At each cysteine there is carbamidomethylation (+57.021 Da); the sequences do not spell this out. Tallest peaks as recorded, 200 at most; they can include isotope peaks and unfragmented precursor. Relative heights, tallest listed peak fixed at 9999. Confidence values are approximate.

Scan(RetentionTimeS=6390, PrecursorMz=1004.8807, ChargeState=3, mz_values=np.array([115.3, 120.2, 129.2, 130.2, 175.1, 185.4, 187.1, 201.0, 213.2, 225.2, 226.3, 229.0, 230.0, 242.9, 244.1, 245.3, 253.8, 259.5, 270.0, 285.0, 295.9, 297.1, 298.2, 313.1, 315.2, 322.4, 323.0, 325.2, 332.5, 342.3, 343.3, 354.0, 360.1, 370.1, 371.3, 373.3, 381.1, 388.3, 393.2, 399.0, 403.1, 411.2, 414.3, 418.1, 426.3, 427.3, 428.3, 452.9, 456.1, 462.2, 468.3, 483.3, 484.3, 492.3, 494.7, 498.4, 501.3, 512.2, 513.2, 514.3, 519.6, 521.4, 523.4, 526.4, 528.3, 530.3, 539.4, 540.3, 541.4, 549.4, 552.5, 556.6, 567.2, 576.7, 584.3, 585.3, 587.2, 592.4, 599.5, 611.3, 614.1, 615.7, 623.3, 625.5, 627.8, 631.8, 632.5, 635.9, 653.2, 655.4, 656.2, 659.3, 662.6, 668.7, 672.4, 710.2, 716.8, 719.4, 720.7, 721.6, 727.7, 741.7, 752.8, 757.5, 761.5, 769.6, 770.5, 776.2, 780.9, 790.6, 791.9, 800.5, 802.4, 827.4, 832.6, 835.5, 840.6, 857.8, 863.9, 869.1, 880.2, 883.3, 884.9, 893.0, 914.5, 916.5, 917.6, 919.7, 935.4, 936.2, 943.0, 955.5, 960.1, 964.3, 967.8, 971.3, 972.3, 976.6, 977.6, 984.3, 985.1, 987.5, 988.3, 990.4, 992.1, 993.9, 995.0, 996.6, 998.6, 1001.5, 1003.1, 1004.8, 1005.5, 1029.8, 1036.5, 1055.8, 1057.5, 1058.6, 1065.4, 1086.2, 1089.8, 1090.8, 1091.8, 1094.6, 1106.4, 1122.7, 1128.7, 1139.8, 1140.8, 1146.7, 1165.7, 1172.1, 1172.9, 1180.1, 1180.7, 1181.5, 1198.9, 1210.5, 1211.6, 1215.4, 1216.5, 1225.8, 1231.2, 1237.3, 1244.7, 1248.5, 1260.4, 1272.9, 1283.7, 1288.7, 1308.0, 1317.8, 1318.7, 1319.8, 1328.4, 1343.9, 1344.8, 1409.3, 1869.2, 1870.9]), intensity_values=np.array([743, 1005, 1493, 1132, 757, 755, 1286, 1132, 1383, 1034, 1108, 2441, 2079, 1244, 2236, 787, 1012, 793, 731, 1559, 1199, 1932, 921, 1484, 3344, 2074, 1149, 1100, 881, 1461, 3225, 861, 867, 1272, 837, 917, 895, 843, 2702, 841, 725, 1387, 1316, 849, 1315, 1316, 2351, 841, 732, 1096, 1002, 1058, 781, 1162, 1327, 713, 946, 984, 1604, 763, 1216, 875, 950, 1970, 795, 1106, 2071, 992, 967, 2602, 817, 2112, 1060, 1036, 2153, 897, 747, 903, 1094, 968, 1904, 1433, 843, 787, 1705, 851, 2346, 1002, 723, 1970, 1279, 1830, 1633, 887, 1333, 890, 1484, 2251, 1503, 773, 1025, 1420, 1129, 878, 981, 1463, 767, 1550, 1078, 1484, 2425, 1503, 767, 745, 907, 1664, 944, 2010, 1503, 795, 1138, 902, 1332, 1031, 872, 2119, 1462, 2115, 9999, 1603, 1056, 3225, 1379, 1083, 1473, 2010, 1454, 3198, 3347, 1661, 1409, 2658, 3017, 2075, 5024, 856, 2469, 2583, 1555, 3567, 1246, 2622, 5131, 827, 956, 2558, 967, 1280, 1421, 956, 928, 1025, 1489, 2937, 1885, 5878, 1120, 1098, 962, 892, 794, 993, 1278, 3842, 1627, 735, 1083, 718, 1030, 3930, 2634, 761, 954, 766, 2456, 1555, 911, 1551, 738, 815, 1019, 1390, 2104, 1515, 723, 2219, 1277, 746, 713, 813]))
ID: ADGVQLADGGFIPSELVVWAAGVKGPAFLK
Probability: 0.90
PTMs: none
Monoisotopic mass: 3011.6120 Da
Error: +2.7 ppm
Share of listed intensity explained: 19%
Bonds covered: 14 of 29
Measured neutral mass: 3011.620 Da
Order not fixed by the main ion series: A1-D2, Q5-L6, D8-G9, F11-I12, P13-V17, G22-K24, G25-K30
Explained peaks: 632.5 (y6+) | 916.5 (y9+) | 987.5 (y10+) | 1058.6 (y11+) | 1244.7 (y12+) | 1343.9 (y13+) | 1869.2 (y18+) | 935.4 (y18++) | 1065.4 (y20++) | 1180.1 (y23++) | 1215.4 (y24++) | 187.1 (b2+) | 244.1 (b3+) | 343.3 (b4+) | 584.3 (b6+) | 655.4 (b7+) | 827.4 (b9+) | 835.5 (b17++) | 129.2 (y1-H2O+) | 325.2 (b4-H2O+) | 315.2 (a4+) | 120.2 (imm(F)) | 585.3 (b6+ iso1) | 917.6 (y9+ iso1) | 1344.8 (y13+ iso1)

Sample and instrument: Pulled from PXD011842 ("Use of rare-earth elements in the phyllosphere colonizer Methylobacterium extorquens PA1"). Source species: Methylorubrum extorquens PA1. The sample: strain: PA1; material: bacterial cells. Protein digestion was performed with trypsin. Instrument used: Orbitrap Fusion. Fragmentation used: HCD. MS2 resolution: low (0.5 m/z tolerance).